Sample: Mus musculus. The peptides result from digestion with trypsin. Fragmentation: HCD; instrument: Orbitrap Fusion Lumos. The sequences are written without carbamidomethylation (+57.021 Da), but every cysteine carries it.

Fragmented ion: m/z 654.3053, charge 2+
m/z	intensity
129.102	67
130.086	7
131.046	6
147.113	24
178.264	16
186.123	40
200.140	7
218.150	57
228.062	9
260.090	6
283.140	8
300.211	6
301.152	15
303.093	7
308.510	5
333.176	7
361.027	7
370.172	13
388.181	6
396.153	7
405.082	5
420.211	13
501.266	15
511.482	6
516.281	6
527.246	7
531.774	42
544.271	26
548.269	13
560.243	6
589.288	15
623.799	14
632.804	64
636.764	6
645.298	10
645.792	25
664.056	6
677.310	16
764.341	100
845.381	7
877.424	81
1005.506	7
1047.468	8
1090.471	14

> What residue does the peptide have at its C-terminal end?
Lysine (K).

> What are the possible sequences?
[Carbamyl]-SDGKISEQSDAK
Probability correct: 90%
Could also be: -

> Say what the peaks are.
129.102 [y1-H2O] | 130.086 [y1-NH3] | 131.046 [b1] | 147.113 [y1] | 186.123 [GK internal] | 200.140 [y2-H2O] | 218.150 [y2] | 228.062 [b2-H2O] | 301.152 [DGK internal] | 303.093 [b3] | 333.176 [y3] | 420.211 [y4] | 516.281 [a5] | 527.246 [b5-NH3] | 531.774 [y10++] | 544.271 [b5] | 548.269 [y5] | 589.288 [y11++] | 645.298 [p-H2O++] | 645.792 [p-NH3++] | 677.310 [y6] | 764.341 [y7] | 877.424 [y8] | 1090.471 [b10]

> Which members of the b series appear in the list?
b1, b3, b5 and b10.